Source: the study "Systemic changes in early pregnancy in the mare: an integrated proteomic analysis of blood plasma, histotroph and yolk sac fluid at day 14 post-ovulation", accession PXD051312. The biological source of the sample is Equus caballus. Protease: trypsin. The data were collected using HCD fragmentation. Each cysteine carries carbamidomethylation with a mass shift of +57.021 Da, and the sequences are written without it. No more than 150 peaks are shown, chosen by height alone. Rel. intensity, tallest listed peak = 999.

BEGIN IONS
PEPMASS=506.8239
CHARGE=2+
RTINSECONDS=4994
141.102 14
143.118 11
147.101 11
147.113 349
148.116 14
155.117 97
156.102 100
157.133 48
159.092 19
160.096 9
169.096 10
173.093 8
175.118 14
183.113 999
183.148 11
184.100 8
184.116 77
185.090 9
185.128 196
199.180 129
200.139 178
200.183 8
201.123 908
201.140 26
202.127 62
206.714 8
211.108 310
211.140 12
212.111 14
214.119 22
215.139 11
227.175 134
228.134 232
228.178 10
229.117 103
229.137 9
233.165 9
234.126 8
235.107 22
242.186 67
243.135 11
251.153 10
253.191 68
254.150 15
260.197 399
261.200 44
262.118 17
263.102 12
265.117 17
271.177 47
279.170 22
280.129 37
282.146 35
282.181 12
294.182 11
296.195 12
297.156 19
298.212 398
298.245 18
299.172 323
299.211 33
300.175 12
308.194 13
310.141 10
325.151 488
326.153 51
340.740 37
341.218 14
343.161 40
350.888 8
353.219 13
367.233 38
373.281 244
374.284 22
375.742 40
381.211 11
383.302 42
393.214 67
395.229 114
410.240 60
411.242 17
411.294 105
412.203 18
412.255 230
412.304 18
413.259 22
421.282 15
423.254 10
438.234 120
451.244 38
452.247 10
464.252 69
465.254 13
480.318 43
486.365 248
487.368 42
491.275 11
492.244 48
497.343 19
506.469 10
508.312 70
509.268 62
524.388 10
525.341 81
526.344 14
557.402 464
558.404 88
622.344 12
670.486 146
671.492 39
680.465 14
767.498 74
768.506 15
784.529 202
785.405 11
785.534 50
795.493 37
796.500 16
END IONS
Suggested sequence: EVNLALLLK (0.99)
Modified residues: none
Molecular formula: C47H85N11O13
Theoretical neutral mass: 1011.6328 Da
Matched intensity: 69%
Bonds covered: 7 of 8
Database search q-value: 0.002
Neutral mass: 1011.633 Da
Stretches of unproven order: E1-V2
Assignments:
147.113: y1
148.116: y1 iso1
157.133: int. LA-CO
185.128: int. LA
199.180: int. LL-CO
200.139: int. NL-CO
200.183: int. LL-CO iso1
201.123: a2
202.127: a2 iso1
211.108: b2-H2O
212.111: b2-H2O iso1
214.119: int. VN
227.175: int. LL
228.134: int. NL
228.178: int. LL iso1
229.117: b2
229.137: int. NL iso1
242.186: y2-H2O
260.197: y2
261.200: y2 iso1
298.212: int. LAL
299.172: int. NLA
300.175: int. NLA iso1
325.151: b3-H2O
326.153: b3-H2O iso1
343.161: b3
373.281: y3
374.284: y3 iso1
411.294: int. LALL
412.255: int. NLAL
413.259: int. NLAL iso1
438.234: b4-H2O
486.365: y4
487.368: y4 iso1
509.268: b5-H2O
557.402: y5
558.404: y5 iso1
670.486: y6
671.492: y6 iso1
767.498: y7-NH3
768.506: y7-NH3 iso1
784.529: y7
785.534: y7 iso1